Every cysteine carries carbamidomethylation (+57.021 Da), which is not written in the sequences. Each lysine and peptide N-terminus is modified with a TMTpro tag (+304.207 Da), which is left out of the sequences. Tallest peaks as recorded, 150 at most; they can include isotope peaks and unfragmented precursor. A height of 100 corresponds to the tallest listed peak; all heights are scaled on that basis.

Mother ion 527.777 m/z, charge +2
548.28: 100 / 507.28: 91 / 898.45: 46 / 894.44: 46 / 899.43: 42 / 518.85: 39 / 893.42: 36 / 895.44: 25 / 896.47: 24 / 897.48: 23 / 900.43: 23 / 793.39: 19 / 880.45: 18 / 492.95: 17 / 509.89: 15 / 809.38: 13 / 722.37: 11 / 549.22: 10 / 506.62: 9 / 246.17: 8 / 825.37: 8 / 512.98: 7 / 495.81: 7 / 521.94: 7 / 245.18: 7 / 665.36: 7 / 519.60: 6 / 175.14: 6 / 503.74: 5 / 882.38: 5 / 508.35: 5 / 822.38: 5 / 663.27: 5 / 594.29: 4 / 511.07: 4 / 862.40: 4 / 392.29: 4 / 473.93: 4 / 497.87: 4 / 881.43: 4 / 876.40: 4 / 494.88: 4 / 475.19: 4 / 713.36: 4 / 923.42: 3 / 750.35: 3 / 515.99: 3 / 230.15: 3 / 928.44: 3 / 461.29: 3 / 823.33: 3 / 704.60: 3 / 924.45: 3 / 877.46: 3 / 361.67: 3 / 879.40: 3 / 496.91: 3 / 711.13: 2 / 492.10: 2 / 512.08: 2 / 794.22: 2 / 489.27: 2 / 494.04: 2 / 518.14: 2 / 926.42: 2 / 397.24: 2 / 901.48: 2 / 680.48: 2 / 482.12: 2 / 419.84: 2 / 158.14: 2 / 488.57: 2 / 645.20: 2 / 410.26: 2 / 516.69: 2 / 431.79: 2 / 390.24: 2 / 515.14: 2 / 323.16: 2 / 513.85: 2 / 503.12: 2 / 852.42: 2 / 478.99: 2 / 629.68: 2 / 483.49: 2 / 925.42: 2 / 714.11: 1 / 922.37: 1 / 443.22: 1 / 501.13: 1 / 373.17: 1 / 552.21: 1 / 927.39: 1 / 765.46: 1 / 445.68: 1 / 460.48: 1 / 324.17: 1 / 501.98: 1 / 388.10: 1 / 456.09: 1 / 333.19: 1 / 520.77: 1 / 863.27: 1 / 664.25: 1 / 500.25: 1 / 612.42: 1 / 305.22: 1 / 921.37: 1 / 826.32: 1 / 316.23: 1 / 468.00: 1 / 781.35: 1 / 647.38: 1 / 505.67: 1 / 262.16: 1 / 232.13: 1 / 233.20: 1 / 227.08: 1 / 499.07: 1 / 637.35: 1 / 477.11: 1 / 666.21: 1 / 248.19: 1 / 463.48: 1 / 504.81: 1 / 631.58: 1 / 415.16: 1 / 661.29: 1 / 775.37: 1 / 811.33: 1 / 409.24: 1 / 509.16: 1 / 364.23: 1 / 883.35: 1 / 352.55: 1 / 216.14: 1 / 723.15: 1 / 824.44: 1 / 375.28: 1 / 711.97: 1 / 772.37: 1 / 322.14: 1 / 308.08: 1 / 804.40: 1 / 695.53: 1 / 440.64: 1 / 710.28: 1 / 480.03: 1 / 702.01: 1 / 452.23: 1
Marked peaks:
y1	175.14
y5	461.29
y6	548.28
y7	663.27
b1	392.29
b2	507.28
b3	594.29
b4	665.36
b5	722.37
b6	793.39
b7	880.45
y2-NH3	245.18
b2-H2O	489.27
b7-H2O	862.40
p-H2O^2	518.85
b2 iso1	508.35
y6 iso1	549.22
y7 iso1	664.25
b4 iso1	666.21
b6 iso1	794.22
b7-H2O iso1	863.27
b7 iso1	881.43
Peptide: SDSAGASR - 99%
Mods: only the fixed ones; Calculated monoisotopic mass: 1053.5375 Da; Explained intensity: 38%; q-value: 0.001; From protein: Protein phosphatase 4, regulatory subunit 2 (Ppp4r2, D4A8H5); Position in protein: 362-369; Protein's organism: Rattus norvegicus; Residues whose order the peaks leave open: none

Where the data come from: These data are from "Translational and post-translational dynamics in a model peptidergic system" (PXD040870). Organism: Rattus norvegicus. The proteins underwent trypsin digestion. Acquisition: CID on Orbitrap Fusion Lumos. Fragment tolerance: 0.5 m/z.